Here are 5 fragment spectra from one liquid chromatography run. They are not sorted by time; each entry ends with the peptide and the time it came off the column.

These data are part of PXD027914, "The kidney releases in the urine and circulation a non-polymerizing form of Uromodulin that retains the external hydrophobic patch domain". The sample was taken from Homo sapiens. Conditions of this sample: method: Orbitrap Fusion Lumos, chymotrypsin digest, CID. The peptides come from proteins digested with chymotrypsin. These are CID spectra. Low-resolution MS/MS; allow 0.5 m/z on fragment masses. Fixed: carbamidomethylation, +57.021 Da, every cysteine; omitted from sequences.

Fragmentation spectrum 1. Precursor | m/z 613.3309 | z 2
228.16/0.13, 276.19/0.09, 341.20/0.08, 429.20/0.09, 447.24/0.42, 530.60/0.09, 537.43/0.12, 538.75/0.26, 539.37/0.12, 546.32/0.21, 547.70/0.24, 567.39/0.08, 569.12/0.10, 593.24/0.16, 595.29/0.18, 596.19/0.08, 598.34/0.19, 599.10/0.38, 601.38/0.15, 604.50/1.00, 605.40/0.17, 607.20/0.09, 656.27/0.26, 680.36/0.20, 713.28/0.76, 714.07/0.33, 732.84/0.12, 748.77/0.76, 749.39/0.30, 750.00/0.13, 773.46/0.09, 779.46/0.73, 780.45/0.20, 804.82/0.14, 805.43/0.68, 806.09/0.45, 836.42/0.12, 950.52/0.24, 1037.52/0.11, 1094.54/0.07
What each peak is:
y3 +SGL: 276.19
y5 +GN: 447.24
y6 +V: 546.32
b5: 567.39
b6 +I: 680.36
b7 +V: 779.46
b8 +G: 836.42
b9 +N: 950.52
b10 +S: 1037.52
b11 +G: 1094.54
y5-H2O: 429.20
prec-H2O^2: 604.50
b7 isotope: 780.45
Top candidate: [Gln->pyro-Glu]-QEVARIVGNSGL, probability 0.99
Retention time: 91.2 min

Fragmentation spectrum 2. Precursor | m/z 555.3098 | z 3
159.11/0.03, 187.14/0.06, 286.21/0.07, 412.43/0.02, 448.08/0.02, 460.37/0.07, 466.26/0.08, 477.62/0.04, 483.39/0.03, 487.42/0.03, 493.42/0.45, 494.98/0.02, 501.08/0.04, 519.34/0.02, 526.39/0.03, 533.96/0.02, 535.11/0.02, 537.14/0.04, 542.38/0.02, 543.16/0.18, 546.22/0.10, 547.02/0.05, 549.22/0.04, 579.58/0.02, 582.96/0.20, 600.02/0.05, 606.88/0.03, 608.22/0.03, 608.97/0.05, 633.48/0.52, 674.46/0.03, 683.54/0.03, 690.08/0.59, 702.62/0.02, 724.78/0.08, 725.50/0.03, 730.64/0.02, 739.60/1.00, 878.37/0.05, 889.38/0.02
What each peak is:
y4: 466.26
y10^2: 582.96
y11^2 +T: 633.48
y12^2 +I: 690.08
y13^2 +V: 739.60
y13^3: 493.42
b2 +SV: 187.14
b3 +V: 286.21
b10^2: 542.38
b11^2 +D: 600.02
y9-NH3^2: 546.22
a2: 159.11
Top candidate: SVVITGLRKEDAGRY, probability 0.99
Retention time: 32.0 min

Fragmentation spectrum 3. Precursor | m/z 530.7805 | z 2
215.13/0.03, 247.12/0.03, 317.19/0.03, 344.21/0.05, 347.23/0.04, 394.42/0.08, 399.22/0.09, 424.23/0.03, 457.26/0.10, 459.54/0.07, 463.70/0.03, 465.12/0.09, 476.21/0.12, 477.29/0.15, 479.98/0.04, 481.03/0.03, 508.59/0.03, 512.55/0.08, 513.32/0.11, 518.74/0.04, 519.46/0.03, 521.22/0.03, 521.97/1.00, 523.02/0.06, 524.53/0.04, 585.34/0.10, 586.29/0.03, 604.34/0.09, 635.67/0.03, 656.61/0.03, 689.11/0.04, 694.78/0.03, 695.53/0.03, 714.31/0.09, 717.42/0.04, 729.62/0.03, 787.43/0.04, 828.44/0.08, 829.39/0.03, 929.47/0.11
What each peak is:
y3 +NTL: 347.23
y4 +E: 476.21
y5 +Q: 604.34
y6 +I: 717.42
b3 +TIE: 344.21
b4 +I: 457.26
b5 +Q: 585.34
b6 +E: 714.31
b8 +NT: 929.47
prec-H2O^2: 521.97
Top candidate: TIEIQENTL, probability 0.99
Retention time: 65.2 min

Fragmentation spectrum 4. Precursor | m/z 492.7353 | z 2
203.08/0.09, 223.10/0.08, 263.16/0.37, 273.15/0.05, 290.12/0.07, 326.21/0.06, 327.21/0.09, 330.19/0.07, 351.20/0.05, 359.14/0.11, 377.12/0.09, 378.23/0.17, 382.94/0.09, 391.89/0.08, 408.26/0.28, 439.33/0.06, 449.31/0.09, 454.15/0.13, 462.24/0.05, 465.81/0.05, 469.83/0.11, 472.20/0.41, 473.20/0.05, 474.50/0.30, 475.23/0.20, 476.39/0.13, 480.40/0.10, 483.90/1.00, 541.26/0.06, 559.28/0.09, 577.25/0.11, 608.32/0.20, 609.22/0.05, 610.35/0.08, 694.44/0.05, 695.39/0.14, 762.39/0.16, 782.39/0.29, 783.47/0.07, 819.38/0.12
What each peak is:
y2 +GF: 223.10
y3 +K: 351.20
y4 +G: 408.26
y6 +IS: 608.32
y7 +S: 695.39
y8 +S: 782.39
y8^2: 391.89
y9^2 +D: 449.31
b2 +SD: 203.08
b3 +S: 290.12
b4 +S: 377.12
b6 +IS: 577.25
b8 +GK: 762.39
b9 +G: 819.38
b4-H2O: 359.14
b5-H2O: 472.20
b6-H2O: 559.28
a5: 462.24
prec-H2O^2: 483.90
y6 isotope: 609.22
y8 isotope: 783.47
Top candidate: SDSSISGKGF, probability 0.99
Retention time: 23.6 min

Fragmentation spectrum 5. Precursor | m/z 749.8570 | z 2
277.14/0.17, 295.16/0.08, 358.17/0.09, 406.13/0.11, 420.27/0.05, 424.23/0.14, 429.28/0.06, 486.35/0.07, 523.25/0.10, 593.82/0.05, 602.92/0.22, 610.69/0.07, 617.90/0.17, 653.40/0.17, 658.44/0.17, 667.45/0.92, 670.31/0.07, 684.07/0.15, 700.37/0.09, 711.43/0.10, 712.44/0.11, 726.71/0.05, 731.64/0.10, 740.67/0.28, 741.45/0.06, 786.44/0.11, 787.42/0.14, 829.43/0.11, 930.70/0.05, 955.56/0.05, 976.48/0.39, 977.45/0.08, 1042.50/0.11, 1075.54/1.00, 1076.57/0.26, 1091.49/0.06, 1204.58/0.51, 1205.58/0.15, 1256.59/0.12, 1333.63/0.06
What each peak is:
y2 +EF: 295.16
y3 +E: 424.23
y4 +V: 523.25
y5 +F: 670.31
y7 +RE: 955.56
y8 +S: 1042.50
y10 +DV: 1256.59
b3 +IED: 358.17
b6 +VSR: 700.37
b7 +E: 829.43
b8 +F: 976.48
b9 +V: 1075.54
b10 +E: 1204.58
b10^2: 602.92
b11 +E: 1333.63
b11^2: 667.45
y2-H2O: 277.14
y3-H2O: 406.13
b10-H2O^2: 593.82
a4: 429.28
prec-H2O^2: 740.67
b8 isotope: 977.45
b9 isotope: 1076.57
b10 isotope: 1205.58
Top candidate: IEDVSREFVEEF, probability 0.99
Retention time: 100.5 min